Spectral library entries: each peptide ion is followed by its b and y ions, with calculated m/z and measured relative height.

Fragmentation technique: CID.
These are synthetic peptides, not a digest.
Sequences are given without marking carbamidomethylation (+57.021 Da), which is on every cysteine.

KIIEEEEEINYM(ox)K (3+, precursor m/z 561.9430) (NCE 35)
178.139,0.01 b(3)^2
229.109,0.02 y(3)^2
242.186,0.07 b(2)
286.131,0.08 y(4)^2
294.148,0.10 y(2)
307.181,0.01 b(5)^2
342.673,0.29 y(5)^2
355.270,0.25 b(3)
371.703,0.05 b(6)^2
407.194,0.11 y(6)^2
436.224,0.19 b(7)^2
457.212,0.39 y(3)
471.715,0.12 y(7)^2
484.313,0.15 b(4)
500.745,0.36 b(8)^2
536.237,0.08 y(8)^2
557.287,0.01 b(9)^2
571.254,1.00 y(4)
600.758,0.06 y(9)^2
613.356,0.18 b(5)
614.309,0.32 b(10)^2
665.279,0.12 y(10)^2
684.339,0.49 y(5)
695.840,0.16 b(11)^2
721.821,0.13 y(11)^2
742.398,0.25 b(6)
769.358,0.38 b(12)^2
778.363,0.04 y(12)^2
813.381,0.24 y(6)
871.441,0.21 b(7)
942.424,0.04 y(7)
1000.483,0.58 b(8)
1071.466,0.01 y(8)
1113.567,0.04 b(9)
1200.509,0.01 y(9)
1227.610,0.01 b(10)
1390.674,0.01 b(11)

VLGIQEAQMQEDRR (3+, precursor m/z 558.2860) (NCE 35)
166.114,0.03 y(2)^2
175.119,0.01 y(1)
213.160,0.59 b(2)
223.627,0.01 y(3)^2
270.181,0.14 b(3)
288.148,0.01 y(4)^2
331.220,0.05 y(2)
352.178,0.01 y(5)^2
383.265,0.15 b(4)
417.698,0.02 y(6)^2
446.247,0.01 y(3)
481.727,0.10 y(7)^2
511.324,0.04 b(5)
575.290,0.01 y(4)
581.767,0.31 y(9)^2
640.366,0.03 b(6)
645.796,1.00 y(10)^2
702.338,0.18 y(11)^2
703.348,0.17 y(5)
711.404,0.02 b(7)
749.870,0.02 b(13)^2
787.391,0.56 y(13)^2
834.389,0.01 y(6)
839.462,0.01 b(8)
962.447,0.02 y(7)
970.503,0.01 b(9)
1033.484,0.01 y(8)
1162.527,0.01 y(9)
1227.604,0.01 b(11)
1342.631,0.03 b(12)

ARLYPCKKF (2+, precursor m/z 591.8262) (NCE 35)
166.086,0.01 y(1)
228.146,0.01 b(2)
294.181,0.15 y(2)
301.176,0.01 b(5)^2
340.183,0.01 y(5)^2
341.230,0.02 b(3)
381.192,0.01 b(6)^2
422.276,0.03 y(3)
445.239,0.02 b(7)^2
478.257,0.02 y(7)^2
504.293,0.30 b(4)
509.287,1.00 b(8)^2
556.308,0.03 y(8)^2
601.346,0.02 b(5)
679.360,0.14 y(5)
761.376,0.19 b(6)
842.423,0.01 y(6)
889.471,0.74 b(7)
955.507,0.03 y(7)
1017.566,0.01 b(8)

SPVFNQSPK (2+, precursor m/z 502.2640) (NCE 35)
147.113,0.01 y(1)
185.092,0.10 b(2)
230.132,0.01 y(4)^2
244.166,0.09 y(2)
284.160,0.21 b(3)
287.153,0.01 y(5)^2
331.198,0.12 y(3)
360.687,0.01 y(6)^2
410.222,0.27 y(7)^2
431.229,0.11 b(4)
458.748,0.67 y(8)^2
459.256,0.67 y(4)
545.272,0.04 b(5)
573.299,0.47 y(5)
673.330,0.06 b(6)
720.367,1.00 y(6)
760.362,0.06 b(7)
819.436,0.41 y(7)
857.415,0.01 b(8)
916.489,0.01 y(8)

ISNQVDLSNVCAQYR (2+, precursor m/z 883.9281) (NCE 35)
315.166,0.01 b(3)
338.182,0.15 y(2)
443.225,0.07 b(4)
466.241,0.16 y(3)
499.230,0.01 y(8)^2
537.278,0.31 y(4)
542.293,0.16 b(5)
555.772,0.01 y(9)^2
613.285,0.01 y(10)^2
657.320,0.17 b(6)
697.309,0.92 y(5)
726.849,0.06 y(12)^2
770.404,0.20 b(7)
783.870,0.17 y(13)^2
796.377,0.27 y(6)
827.386,0.06 y(14)^2
857.436,0.11 b(8)
910.420,0.49 y(7)
971.479,0.09 b(9)
997.452,0.96 y(8)
1070.548,0.36 b(10)
1110.536,0.35 y(9)
1225.563,1.00 y(10)
1230.578,0.13 b(11)
1301.615,0.08 b(12)
1324.631,0.27 y(11)
1429.674,0.14 b(13)
1452.690,0.04 y(12)
1566.733,0.01 y(13)
1592.737,0.07 b(14)

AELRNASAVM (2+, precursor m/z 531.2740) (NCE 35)
150.058,0.01 y(1)
201.087,0.02 b(2)
249.127,0.13 y(2)
314.171,0.01 b(3)
320.164,0.03 y(3)
328.180,0.01 b(6)^2
371.696,0.01 b(7)^2
407.196,0.20 y(4)
407.214,0.20 b(8)^2
431.234,0.01 y(8)^2
456.749,1.00 b(9)^2
470.272,0.02 b(4)
478.233,0.01 y(5)
584.315,0.01 b(5)
592.276,0.01 y(6)
655.352,0.05 b(6)
742.384,0.08 b(7)
748.377,0.01 y(7)
813.421,0.43 b(8)
861.461,0.03 y(8)
912.490,0.33 b(9)

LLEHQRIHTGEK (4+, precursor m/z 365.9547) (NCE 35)
147.113,0.02 y(1)
191.099,0.01 y(5)^3
217.616,0.04 y(4)^2
227.175,0.15 b(2)
247.142,0.01 b(4)^2
276.155,0.01 y(2)
280.828,0.01 y(7)^3
297.512,0.01 b(7)^3
323.514,0.02 y(8)^3
333.177,0.03 y(3)
342.687,0.01 y(6)^2
343.198,0.03 b(8)^3
356.218,0.01 b(3)
369.200,0.01 y(9)^3
376.881,0.01 b(9)^3
395.888,0.01 b(10)^3
412.214,0.78 y(10)^3
420.738,0.02 y(7)^2
434.225,0.02 y(4)
438.902,0.09 b(11)^3
449.909,1.00 y(11)^3
484.767,0.06 y(8)^2
493.277,0.01 b(4)
514.293,0.07 b(8)^2
553.297,0.06 y(9)^2
571.283,0.01 y(5)
593.328,0.01 b(10)^2
617.818,0.01 y(10)^2
621.336,0.01 b(5)
684.367,0.01 y(6)
777.437,0.01 b(6)
840.469,0.01 y(7)
890.521,0.01 b(7)

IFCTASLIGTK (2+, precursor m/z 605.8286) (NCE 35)
248.160,0.01 y(2)
261.160,0.21 b(2)
266.179,0.01 y(5)^2
305.182,0.15 y(3)
345.213,0.01 y(7)^2
418.266,0.08 y(4)
421.190,0.23 b(3)
475.752,0.45 y(9)^2
522.238,0.04 b(4)
531.350,0.06 y(5)
549.287,0.19 y(10)^2
593.275,0.12 b(5)
618.382,0.25 y(6)
680.307,0.02 b(6)
689.419,0.21 y(7)
790.467,0.43 y(8)
793.391,0.04 b(7)
906.475,0.11 b(8)
950.498,1.00 y(9)
963.497,0.01 b(9)
1064.544,0.01 b(10)
1097.566,0.05 y(10)